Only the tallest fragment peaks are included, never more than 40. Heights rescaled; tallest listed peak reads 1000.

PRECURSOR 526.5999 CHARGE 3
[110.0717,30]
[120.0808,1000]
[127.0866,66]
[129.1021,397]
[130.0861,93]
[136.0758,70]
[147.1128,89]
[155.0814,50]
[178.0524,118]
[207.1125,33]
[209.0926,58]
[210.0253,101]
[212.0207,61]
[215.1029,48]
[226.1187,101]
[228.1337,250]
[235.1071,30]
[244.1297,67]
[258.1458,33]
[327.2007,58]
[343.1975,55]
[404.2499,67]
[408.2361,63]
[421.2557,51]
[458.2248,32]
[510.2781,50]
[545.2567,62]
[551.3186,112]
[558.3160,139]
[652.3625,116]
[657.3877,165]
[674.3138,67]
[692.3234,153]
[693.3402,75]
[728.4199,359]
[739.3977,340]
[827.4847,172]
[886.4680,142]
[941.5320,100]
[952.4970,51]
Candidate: DKVN(deam)SFFSTFKEK [very strong, 99%]
Modified residues: deamidation on N4
Elemental formula: C73H108N16O23
Theoretical neutral mass: 1576.7773 Da
Precursor error: +0.3 ppm
Explained intensity: 59%
Cleavages seen: 10 of 12
From protein: Apolipoprotein A-IV (APOA4, P06727)
Measured neutral mass: 1576.778 Da
Residues whose order the peaks leave open: D1-K2, K11-E12
Fragment assignments:
120.0808  imm F
129.1021  y1-H2O
130.0861  y1-NH3
147.1128  y1
207.1125  internal-SF-CO
215.1029  internal-VN(deam)
226.1187  b2-H2O
235.1071  internal-SF
244.1297  b2
258.1458  y2-H2O
343.1975  b3
404.2499  y3
458.2248  b4
545.2567  b5
551.3186  y4
652.3625  y5
674.3138  b6-H2O
692.3234  b6
739.3977  y6
886.4680  y7

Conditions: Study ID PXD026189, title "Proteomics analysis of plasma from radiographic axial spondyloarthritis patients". The biological source of the sample is Homo sapiens. The sample: material: depleted plasma; treatment: adalimumab; clinical group: axial spondyloarthritis, responder. Proteins were cut into peptides with trypsin. What were the spectra measured on? Q Exactive HF.